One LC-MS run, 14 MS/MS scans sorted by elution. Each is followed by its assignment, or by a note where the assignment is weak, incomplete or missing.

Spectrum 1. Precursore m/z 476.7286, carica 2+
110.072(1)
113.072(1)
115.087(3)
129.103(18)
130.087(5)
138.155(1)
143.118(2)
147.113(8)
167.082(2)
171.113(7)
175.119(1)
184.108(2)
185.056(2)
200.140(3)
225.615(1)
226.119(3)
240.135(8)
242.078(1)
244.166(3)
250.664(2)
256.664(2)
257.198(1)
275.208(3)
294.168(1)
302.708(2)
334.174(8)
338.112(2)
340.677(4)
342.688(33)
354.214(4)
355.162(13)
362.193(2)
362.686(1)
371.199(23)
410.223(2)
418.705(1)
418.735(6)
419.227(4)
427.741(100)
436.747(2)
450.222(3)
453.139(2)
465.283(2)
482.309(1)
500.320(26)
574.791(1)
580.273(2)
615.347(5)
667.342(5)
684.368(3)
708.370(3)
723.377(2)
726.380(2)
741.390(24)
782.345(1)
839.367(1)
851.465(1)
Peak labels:
y1 +K 147.11
y2 +K 275.21
y4 +PQ 500.32
y4^2 250.66
y5 +D 615.35
y6 +S(+79.97) 782.35
y7 +G 839.37
b2 +LG 171.11
b3 +S(+79.97) 338.11
b4 +D 453.14
y1-H2O 129.10
y1-NH3 130.09
y2-H2O 257.20
y4-H2O 482.31
y6-H3PO4 684.37
y6-H3PO4^2 342.69
y7-H3PO4 741.39
y7-H3PO4^2 371.20
b3-H3PO4 240.14
b4-H3PO4 355.16
b6-H3PO4 580.27
b7-H3PO4 708.37
a2 143.12
parent-H3PO4^2 427.74
int PQ 226.12
int PQK 354.21
Sequence: LGS(+79.97)DPQKK (confidence 99%)
Calculated mass: 951.4427 Da | Precursor mass error: -0.0 ppm | Intensity explained: 81% | Cleavages seen: 6 of 7 | Residues whose order the peaks leave open: P5-Q6

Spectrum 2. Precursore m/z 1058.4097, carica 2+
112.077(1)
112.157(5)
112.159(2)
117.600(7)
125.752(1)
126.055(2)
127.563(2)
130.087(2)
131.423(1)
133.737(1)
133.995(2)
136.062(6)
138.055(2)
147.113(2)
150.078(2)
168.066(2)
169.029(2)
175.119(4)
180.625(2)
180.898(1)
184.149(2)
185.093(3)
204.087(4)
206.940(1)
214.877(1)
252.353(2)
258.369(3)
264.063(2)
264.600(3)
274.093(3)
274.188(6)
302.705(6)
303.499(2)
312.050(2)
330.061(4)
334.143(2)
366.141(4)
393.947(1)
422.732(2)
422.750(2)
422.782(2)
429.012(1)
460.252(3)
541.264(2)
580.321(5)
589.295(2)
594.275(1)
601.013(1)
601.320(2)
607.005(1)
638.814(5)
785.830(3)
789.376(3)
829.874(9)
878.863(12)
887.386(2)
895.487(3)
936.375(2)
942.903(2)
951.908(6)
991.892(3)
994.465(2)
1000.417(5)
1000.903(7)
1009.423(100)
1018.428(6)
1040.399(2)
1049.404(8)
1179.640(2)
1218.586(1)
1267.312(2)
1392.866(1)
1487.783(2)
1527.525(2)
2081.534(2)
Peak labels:
y1 +R 175.12
y2 +V 274.19
y4 +GE 460.25
y5 +E 589.30
y7 +AE 789.38
y14^2 785.83
y16^2 +GE 878.86
y17^2 +D 936.38
y18^2 +E 1000.90
b14 1527.53
y16-H3PO4^2 829.87
y17-H3PO4^2 887.39
y18-H3PO4^2 951.91
y18-H2O^2 991.89
parent-H3PO4^2 1009.42
parent-H2O^2 1049.40
Sequence: DEDGESGGQRS(+79.97)EAEEGEVR (confidence 55%); else DEDGES(+79.97)GGQRSEAEEGEVR (confidence 40%)
Same sequence; the site is what is uncertain.

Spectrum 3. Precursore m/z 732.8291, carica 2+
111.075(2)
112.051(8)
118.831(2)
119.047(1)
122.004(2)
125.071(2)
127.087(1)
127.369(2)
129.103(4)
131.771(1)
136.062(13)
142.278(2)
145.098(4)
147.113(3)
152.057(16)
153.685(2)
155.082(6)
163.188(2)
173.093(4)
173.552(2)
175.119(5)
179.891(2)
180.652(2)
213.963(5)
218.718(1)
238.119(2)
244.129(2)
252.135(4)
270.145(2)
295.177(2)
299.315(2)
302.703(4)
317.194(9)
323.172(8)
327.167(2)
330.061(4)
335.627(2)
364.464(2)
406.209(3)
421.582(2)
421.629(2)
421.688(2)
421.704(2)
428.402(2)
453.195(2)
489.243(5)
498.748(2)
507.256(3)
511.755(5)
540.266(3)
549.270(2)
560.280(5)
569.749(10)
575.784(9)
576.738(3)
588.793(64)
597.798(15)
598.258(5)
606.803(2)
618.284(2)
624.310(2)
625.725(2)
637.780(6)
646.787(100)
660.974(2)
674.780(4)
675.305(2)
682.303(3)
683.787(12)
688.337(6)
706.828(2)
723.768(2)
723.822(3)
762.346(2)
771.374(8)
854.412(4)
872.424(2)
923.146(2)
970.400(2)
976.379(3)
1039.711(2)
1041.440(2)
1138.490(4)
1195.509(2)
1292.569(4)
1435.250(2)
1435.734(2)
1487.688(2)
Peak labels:
y1 +R 175.12
y3 +AA 317.19
y5 +GD 489.24
y6 +A 560.28
y7 +Q 688.34
y9 +TT(+79.97) 970.40
y10 +A 1041.44
y11 +P 1138.49
y11^2 569.75
y12 +G 1195.51
y12^2 598.26
y13 +P 1292.57
y13^2 646.79
y14^2 +A 682.30
b2 +TA 173.09
b3 +P 270.15
b4 +G 327.17
y8-H3PO4 771.37
y9-H3PO4 872.42
y12-H3PO4^2 549.27
y13-H3PO4^2 597.80
y13-H2O^2 637.78
b2-H2O 155.08
b3-H2O 252.14
b5-H2O 406.21
a2 145.10
parent-H2O^2 723.82
int APGP 323.17
Sequence: TAPGPATT(+79.97)QAGDAAR (confidence 80%); else TAPGPAT(+79.97)TQAGDAAR (confidence 15%)
Same sequence; the site is what is uncertain.

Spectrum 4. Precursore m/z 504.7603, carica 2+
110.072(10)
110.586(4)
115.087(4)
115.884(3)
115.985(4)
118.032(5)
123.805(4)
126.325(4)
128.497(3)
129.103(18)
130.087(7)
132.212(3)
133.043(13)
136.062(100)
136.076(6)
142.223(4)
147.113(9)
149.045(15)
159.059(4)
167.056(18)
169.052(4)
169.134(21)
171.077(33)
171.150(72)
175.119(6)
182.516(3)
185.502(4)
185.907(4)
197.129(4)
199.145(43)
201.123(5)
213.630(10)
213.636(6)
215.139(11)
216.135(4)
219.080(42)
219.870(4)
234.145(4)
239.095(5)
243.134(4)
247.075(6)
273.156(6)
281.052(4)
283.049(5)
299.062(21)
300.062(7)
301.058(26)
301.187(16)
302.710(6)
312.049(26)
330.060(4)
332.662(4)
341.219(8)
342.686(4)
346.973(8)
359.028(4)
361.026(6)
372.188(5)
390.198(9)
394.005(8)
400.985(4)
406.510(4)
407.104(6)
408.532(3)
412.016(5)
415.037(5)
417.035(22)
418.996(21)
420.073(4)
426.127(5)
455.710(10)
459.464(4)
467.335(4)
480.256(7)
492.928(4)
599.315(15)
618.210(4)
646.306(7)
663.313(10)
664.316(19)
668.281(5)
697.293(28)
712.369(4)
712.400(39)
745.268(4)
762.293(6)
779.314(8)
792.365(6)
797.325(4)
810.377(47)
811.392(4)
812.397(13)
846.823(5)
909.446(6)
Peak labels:
y1 +K 147.11
y3 +PG 301.19
y6 +TQS(+79.97) 697.29
y7 +I 810.38
y8 +V 909.45
b2 +VV 199.15
y1-H2O 129.10
y1-NH3 130.09
y6-H3PO4 599.32
y7-H3PO4 712.40
y7-H2O 792.37
a2 171.15
Sequence: VVITQS(+79.97)PGK (confidence 95%); else VVIT(+79.97)QSPGK (confidence 5%)
Same sequence; the site is what is uncertain.
Calculated mass: 1007.5053 Da | Precursor mass error: +0.8 ppm | Intensity explained: 29% | Cleavages seen: 5 of 8 | Residues whose order the peaks leave open: T4-S6, P7-G8

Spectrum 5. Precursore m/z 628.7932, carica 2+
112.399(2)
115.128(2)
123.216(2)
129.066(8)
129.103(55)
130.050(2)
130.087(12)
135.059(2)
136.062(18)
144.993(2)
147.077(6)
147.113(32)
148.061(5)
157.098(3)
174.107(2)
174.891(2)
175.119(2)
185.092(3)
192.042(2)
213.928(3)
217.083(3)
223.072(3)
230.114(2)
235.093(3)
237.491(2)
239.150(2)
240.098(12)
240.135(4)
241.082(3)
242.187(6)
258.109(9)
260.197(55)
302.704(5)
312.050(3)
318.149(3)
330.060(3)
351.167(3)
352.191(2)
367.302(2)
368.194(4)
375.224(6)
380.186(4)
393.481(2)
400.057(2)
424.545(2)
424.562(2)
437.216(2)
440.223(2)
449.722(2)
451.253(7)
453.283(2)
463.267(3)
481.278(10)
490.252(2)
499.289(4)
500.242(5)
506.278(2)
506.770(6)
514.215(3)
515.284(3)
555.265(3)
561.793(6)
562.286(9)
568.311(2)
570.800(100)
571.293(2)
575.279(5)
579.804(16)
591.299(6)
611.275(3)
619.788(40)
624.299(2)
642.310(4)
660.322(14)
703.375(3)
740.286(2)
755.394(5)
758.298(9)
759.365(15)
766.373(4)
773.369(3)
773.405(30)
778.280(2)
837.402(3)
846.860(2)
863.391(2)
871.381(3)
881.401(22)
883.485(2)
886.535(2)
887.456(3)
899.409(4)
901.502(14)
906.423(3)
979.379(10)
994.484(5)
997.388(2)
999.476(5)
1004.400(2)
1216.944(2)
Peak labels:
y1 +K 147.11
y2 +L 260.20
y3 +D 375.22
y4 +D 490.25
y5 +T 591.30
y6 +S(+79.97) 758.30
y7 +L 871.38
y8 +K 999.48
y8^2 500.24
b2 +EQ 258.11
b4 +KL 499.29
b8 997.39
y1-H2O 129.10
y1-NH3 130.09
y2-H2O 242.19
y6-H3PO4 660.32
y6-H2O 740.29
y7-H3PO4 773.41
y8-H3PO4 901.50
y8-H3PO4^2 451.25
y9-H3PO4^2 515.28
y9-H2O^2 555.27
b2-H2O 240.10
b2-NH3 241.08
b3-H2O 368.19
b4-H2O 481.28
b5-H3PO4 568.31
b8-H3PO4 899.41
b8-H2O 979.38
a2 230.11
parent-H3PO4^2 579.80
parent-H2O^2 619.79
int TD 217.08
Sequence: EQKLS(+79.97)TDDLK (confidence 98%)
Calculated mass: 1255.5697 Da | Precursor mass error: +1.7 ppm | Intensity explained: 53% | Cleavages seen: 8 of 9 | Residues whose order the peaks leave open: E1-Q2

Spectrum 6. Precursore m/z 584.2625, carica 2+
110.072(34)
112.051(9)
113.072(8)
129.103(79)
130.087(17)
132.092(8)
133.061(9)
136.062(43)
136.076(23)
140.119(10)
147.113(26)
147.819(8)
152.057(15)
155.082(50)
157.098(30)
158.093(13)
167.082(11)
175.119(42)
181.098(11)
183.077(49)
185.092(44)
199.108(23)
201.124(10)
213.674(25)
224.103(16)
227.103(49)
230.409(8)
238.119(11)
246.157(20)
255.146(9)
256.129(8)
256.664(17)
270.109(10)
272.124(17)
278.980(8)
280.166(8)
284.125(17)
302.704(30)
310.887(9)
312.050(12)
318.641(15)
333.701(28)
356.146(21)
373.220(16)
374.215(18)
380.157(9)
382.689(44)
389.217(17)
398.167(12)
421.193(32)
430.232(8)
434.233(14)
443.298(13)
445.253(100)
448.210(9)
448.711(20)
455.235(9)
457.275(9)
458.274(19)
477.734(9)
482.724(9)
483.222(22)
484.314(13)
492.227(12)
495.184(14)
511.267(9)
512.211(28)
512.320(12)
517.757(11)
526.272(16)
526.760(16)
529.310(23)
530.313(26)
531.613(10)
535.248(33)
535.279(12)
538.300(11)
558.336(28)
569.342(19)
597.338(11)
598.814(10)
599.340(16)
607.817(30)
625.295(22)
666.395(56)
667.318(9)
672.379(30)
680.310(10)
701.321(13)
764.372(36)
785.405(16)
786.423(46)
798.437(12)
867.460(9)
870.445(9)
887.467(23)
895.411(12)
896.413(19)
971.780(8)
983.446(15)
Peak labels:
y1 +R 175.12
y2 +A 246.16
y3 +Q 374.22
y4 +A 445.25
y5 +I 558.34
y6 +N 672.38
y7 +N 786.42
y8 +T 887.47
y1-NH3 158.09
y8-NH3 870.45
b2-H3PO4 183.08
b3-H3PO4 284.13
b4-H3PO4 398.17
b5-H3PO4 512.21
b6-H3PO4 625.30
parent-H3PO4^2 535.28
Sequence: (+42.01)-S(+79.97)ATNNIAQAR (confidence 99%)
Calculated mass: 1166.5081 Da | Precursor mass error: +2.0 ppm | Intensity explained: 23% | Cleavages seen: 8 of 9 | Residues whose order the peaks leave open: S1-A2

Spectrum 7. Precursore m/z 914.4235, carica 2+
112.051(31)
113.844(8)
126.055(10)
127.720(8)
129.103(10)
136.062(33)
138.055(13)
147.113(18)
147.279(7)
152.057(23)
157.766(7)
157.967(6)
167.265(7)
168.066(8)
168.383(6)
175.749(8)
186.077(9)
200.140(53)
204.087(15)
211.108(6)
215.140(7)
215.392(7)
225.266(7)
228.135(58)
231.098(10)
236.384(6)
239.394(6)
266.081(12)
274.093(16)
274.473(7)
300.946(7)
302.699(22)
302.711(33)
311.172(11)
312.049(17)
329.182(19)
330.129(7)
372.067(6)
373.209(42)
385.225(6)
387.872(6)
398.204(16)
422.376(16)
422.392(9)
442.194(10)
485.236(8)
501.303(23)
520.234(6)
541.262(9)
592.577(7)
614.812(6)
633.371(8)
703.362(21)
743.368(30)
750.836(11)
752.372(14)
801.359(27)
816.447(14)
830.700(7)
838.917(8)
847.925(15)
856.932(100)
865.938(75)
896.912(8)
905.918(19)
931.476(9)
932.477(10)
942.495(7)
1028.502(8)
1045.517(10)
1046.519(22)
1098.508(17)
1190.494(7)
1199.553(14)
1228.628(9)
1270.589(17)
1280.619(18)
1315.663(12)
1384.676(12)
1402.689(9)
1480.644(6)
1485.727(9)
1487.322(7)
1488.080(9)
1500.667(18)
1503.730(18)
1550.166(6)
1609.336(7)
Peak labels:
y1 +K 147.11
y3 +PE 373.21
y4 +K 501.30
y6 +SD 703.36
y7 +I 816.45
y8 +D 931.48
y9 +N 1045.52
b2 +NL 228.14
b3 +T 329.18
y1-H2O 129.10
y11-NH3^2 614.81
b2-NH3 211.11
b3-H2O 311.17
b4-H3PO4 398.20
b5-H3PO4 485.24
a2 200.14
parent-NH3^2 905.92
y8 M+1 932.48
Sequence: NLTS(+79.97)SSLNDISDKPEK (confidence 35%); else NLTSS(+79.97)SLNDISDKPEK (confidence 35%); else NLTSSS(+79.97)LNDISDKPEK (confidence 25%)
Same sequence; the site is what is uncertain.

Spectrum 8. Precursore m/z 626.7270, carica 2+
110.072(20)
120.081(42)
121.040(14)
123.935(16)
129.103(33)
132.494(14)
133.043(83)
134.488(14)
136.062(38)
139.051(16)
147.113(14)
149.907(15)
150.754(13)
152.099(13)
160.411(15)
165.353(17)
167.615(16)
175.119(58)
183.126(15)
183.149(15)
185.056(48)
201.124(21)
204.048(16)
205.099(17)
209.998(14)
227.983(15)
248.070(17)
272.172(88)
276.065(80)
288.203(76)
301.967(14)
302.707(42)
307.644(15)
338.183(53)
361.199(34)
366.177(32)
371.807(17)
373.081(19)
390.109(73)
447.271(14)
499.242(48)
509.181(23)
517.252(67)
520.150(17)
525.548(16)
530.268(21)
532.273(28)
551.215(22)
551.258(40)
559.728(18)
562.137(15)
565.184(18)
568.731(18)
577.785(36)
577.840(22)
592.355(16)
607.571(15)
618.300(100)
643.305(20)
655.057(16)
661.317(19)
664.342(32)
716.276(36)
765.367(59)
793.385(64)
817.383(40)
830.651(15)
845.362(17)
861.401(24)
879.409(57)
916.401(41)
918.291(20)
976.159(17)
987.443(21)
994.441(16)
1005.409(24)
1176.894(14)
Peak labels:
y1 +R 175.12
y2 +W 361.20
y5 +TSS(+79.97) 716.28
b2 +C(+57.02)D 276.07
b3 +N 390.11
y4-H3PO4 517.25
y5-H3PO4 618.30
y6-H3PO4 765.37
y7-H3PO4 879.41
y8-H3PO4 994.44
b3-NH3 373.08
b4-NH3 520.15
a1 133.04
a2 248.07
immonium F 120.08
Sequence: C(+57.02)DNFTSS(+79.97)WR (confidence 55%); else C(+57.02)DNFTS(+79.97)SWR (confidence 45%)
Same sequence; the site is what is uncertain.

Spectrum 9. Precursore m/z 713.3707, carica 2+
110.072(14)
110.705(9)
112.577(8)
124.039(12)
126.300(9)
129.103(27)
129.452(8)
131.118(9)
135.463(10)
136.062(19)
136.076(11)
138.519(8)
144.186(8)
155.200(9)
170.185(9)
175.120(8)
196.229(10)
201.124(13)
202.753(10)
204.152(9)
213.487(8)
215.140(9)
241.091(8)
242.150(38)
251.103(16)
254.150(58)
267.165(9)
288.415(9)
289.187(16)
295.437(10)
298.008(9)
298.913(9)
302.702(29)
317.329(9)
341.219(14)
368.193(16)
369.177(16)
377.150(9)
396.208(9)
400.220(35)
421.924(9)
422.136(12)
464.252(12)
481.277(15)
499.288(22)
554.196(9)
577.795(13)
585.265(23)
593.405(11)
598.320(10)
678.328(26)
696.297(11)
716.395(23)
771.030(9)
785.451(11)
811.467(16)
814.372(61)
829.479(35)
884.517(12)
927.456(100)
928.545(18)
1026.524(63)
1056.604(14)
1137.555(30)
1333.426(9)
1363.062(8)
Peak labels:
y5 585.27
y7 +TQ 814.37
y8 +I 927.46
y9 +V 1026.52
y10^2 +Q 577.80
b4 400.22
b5 +V 499.29
y1-H2O 129.10
y6-NH3 696.30
y7-H3PO4 716.40
y8-H3PO4 829.48
y9-H3PO4 928.55
y10-H3PO4 1056.60
y10-NH3 1137.56
b3-H2O 254.15
b5-H2O 481.28
int TI 215.14
int IQ 242.15
int IQV 341.22
Sequence: GTIQVITQGTS(+79.97)LK (confidence 70%); else GTIQVITQGT(+79.97)SLK (confidence 20%)
Same sequence; the site is what is uncertain.

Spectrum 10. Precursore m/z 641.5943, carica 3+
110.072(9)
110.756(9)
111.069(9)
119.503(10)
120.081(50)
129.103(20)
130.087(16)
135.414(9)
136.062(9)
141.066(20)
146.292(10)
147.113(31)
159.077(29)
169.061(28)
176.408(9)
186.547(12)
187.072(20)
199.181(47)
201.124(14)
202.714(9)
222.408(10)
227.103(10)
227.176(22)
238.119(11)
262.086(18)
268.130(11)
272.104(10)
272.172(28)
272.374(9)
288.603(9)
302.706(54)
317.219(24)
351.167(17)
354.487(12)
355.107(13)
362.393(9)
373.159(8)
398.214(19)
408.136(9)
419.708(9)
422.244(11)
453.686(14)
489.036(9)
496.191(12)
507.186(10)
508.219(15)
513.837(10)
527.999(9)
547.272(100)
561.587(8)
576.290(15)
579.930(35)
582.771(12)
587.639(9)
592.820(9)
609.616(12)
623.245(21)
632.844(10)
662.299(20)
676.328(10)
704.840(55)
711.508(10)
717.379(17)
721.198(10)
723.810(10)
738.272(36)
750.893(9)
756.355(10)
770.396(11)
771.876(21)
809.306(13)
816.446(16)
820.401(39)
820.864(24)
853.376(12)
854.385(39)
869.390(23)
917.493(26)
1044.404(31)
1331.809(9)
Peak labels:
y4 508.22
y5 +D 623.25
y6 +D 738.27
y7 +A 809.31
y8^2 +P 453.69
b2 +LL 227.18
a2 199.18
immonium F 120.08
Sequence: LLQTC(+57.02)FSS(+79.97)PADDSMDR (confidence 50%); else LLQTC(+57.02)FS(+79.97)SPADDSMDR (confidence 30%); else LLQT(+79.97)C(+57.02)FSSPADDSMDR (confidence 10%)
Same sequence; the site is what is uncertain.

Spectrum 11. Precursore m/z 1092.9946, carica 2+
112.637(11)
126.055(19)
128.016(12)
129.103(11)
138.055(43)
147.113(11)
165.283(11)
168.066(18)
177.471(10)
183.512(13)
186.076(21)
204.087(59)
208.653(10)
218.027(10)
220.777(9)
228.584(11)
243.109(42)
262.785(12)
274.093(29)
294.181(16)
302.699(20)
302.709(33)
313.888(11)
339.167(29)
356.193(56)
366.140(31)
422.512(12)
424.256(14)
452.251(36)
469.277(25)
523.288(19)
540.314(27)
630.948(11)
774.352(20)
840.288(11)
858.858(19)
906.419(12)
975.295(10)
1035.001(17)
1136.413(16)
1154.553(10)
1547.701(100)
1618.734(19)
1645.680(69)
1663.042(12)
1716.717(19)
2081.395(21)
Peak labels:
y1 +K 147.11
y2 +F 294.18
y9 1136.41
y14 1645.68
y15 +A 1716.72
y15^2 858.86
b2 +QN 243.11
b3 +L 356.19
b4 +L 469.28
b5 +A 540.31
y1-H2O 129.10
y14-H3PO4 1547.70
y14-H3PO4^2 774.35
y15-H3PO4 1618.73
b3-NH3 339.17
b4-NH3 452.25
b5-NH3 523.29
Sequence: QNLLAPQNAVSSEET(+79.97)NDFK (confidence 40%); else QNLLAPQNAVS(+79.97)SEETNDFK (confidence 25%); else QNLLAPQNAVSS(+79.97)EETNDFK (confidence 20%)
Same sequence; the site is what is uncertain.

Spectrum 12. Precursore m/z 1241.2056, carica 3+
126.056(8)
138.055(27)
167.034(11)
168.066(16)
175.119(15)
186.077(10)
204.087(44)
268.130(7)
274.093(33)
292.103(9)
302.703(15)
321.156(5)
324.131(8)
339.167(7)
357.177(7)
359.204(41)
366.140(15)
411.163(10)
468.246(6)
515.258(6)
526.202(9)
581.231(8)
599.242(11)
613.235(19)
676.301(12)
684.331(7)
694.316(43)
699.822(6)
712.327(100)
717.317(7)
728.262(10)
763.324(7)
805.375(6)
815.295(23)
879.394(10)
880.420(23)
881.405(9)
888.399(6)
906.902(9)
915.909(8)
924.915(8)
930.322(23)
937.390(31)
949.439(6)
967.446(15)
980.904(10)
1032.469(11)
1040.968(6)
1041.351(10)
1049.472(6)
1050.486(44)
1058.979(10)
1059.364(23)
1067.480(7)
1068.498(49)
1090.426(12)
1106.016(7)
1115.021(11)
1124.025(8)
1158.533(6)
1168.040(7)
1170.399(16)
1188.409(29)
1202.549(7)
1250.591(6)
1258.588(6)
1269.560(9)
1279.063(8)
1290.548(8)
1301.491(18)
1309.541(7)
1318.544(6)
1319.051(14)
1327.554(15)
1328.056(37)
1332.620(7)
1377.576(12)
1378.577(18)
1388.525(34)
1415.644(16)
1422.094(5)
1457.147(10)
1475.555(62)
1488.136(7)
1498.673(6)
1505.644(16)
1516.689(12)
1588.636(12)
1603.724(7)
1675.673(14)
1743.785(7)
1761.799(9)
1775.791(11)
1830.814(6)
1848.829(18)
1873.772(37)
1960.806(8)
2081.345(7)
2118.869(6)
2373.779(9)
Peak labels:
y1 +R 175.12
y3 +PS 359.20
y4 +S(+79.97) 526.20
y5 +S 613.24
y6 +D 728.26
y7 +S 815.30
y8 +D 930.32
y9 +E 1059.36
y10 +E 1188.41
y11 +L 1301.49
y12 +S 1388.53
y13 +S 1475.56
y14 +L 1588.64
y15 +S 1675.67
y17 +PT 1873.77
y17^2 937.39
y18 +S 1960.81
y18^2 980.90
y20 +GT 2118.87
y25^2 1327.55
y29^2 1505.64
b3 +GEH 324.13
b4 +S 411.16
b6 +ST 599.24
b7 +L 712.33
b9 +PA 880.42
b10 +S 967.45
b11 +T 1068.50
b14 +PSY 1415.64
b15 +T 1516.69
b16 +S 1603.72
b18 +GT 1761.80
b18^2 881.41
b19 +S 1848.83
b19^2 924.92
b22^2 +PTS 1067.48
b23^2 +L 1124.03
y5-H3PO4 515.26
y7-H3PO4 717.32
y9-H2O 1041.35
y10-H3PO4 1090.43
y10-H2O 1170.40
y12-H3PO4 1290.55
y13-H3PO4 1377.58
y17-H3PO4 1775.79
y17-H3PO4^2 888.40
y25-H2O^2 1318.54
y25-NH3^2 1319.05
b6-H2O 581.23
b7-H2O 694.32
b10-H2O 949.44
b11-H2O 1050.49
b15-H2O 1498.67
b18-H2O 1743.79
b19-H2O 1830.81
b19-H2O^2 915.91
b23-H2O^2 1115.02
b24-H2O^2 1158.53
b26-H2O^2 1258.59
a7 684.33
int PAST 357.18
y25^2 M+1 1328.06
y13-H3PO4 M+1 1378.58
Sequence: GEHSSTLPASTPSYTSGTSPTSLSSLEEDSDSS(+79.97)PSR (confidence 95%)
Calculated mass: 3720.5800 Da | Precursor mass error: +4.0 ppm | Intensity explained: 74% | Cleavages seen: 26 of 35 | Residues whose order the peaks leave open: G1-H3, S5-T6, P8-A9, P12-Y14, G17-T18, P20-T21, P34-S35

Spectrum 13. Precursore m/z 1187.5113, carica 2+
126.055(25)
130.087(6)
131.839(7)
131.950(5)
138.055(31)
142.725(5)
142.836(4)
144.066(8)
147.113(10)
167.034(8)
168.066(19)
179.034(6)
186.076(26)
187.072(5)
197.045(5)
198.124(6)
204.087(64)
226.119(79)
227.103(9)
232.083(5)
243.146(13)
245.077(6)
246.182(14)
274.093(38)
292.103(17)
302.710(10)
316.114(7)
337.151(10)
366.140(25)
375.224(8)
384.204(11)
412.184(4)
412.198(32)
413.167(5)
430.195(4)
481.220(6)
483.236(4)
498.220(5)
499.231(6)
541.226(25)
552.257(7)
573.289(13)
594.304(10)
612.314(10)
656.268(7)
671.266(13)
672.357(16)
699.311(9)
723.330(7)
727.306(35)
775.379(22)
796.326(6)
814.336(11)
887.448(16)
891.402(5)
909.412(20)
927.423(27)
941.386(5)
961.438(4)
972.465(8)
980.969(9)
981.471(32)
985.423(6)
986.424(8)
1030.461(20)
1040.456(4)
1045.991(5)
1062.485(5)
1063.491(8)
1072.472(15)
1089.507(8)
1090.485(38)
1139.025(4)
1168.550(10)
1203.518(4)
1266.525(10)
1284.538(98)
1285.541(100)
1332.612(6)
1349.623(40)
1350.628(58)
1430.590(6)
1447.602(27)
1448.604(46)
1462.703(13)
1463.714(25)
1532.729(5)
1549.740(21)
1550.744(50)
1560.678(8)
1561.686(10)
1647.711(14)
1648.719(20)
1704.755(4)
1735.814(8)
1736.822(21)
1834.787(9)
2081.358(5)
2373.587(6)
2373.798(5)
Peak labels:
y1 +K 147.11
y2 +V 246.18
y3 +E 375.22
y5 +S(+79.97)E 671.27
y8 +SQV 985.42
y11 +PSD 1284.54
y12 +Y 1447.60
y13 +L 1560.68
y14 +S 1647.71
b2 +AD 187.07
b3 +E 316.11
b4 +P 413.17
b5 +Q 541.23
b6 +W 727.31
b7 +S 814.34
b8 +L 927.42
b9 +Y 1090.49
y1-NH3 130.09
y5-H3PO4 573.29
y6-H3PO4 672.36
y8-H3PO4 887.45
y10-H3PO4 1089.51
y11-H2O 1266.53
y12-H3PO4 1349.62
y13-H3PO4 1462.70
y14-H3PO4 1549.74
y14-H3PO4^2 775.38
y15-H3PO4 1735.81
y17-H3PO4^2 980.97
b7-H2O 796.33
b8-H2O 909.41
b9-H2O 1072.47
a6 699.31
a9 1062.49
int PQW 412.20
int DSQV 430.20
int PQWS 499.23
int PQWSL 612.31
y8 M+1 986.42
y11 M+1 1285.54
y12-H3PO4 M+1 1350.63
y12 M+1 1448.60
y13 M+1 1561.69
y14 M+1 1648.72
Sequence: ADEPQWSLYPSDSQVS(+79.97)EEVK (confidence 99%)
Calculated mass: 2373.0050 Da | Precursor mass error: +1.3 ppm | Intensity explained: 54% | Cleavages seen: 13 of 19 | Residues whose order the peaks leave open: A1-D2, P10-D12, S13-V15, S16-E17

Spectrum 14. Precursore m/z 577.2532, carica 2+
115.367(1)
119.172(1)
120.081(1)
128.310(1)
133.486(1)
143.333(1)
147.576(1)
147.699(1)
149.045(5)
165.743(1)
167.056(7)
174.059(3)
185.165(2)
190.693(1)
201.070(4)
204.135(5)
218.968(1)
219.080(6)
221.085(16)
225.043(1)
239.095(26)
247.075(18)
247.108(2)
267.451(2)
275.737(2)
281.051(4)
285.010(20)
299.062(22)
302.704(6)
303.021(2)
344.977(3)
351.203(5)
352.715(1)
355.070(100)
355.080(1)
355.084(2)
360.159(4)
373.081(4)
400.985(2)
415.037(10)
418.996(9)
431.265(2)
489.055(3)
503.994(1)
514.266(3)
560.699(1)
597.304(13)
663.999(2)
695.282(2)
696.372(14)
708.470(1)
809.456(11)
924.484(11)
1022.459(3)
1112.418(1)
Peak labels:
y2 +GK 204.14
y3 +F 351.20
y4 +Y 514.27
y5 +T(+79.97) 695.28
y8 +DLV 1022.46
b2 +MD 247.08
b3 +L 360.16
y5-H3PO4 597.30
y6-H3PO4 696.37
y7-H3PO4 809.46
y8-H3PO4 924.48
a2 219.08
immonium F 120.08
Sequence: MDLVT(+79.97)YFGK (confidence 99%)
Calculated mass: 1152.4926 Da | Precursor mass error: -0.7 ppm | Intensity explained: 25% | Cleavages seen: 7 of 8 | Residues whose order the peaks leave open: G8-K9

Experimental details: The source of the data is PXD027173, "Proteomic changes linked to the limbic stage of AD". Species sampled: Homo sapiens. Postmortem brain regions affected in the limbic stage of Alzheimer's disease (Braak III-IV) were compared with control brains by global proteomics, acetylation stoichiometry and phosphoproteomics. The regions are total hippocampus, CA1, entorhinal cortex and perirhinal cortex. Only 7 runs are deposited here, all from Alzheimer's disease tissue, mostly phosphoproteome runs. Sample details: material: brain tissue, hippocampal formation; clinical group: Alzheimer's disease (Braak stage III-IV); extract: Fe(III)-IMAC phosphopeptide enrichment. Proteins were cut into peptides with trypsin. Mass spectrometer: Q Exactive HF. Fragmentation method: HCD.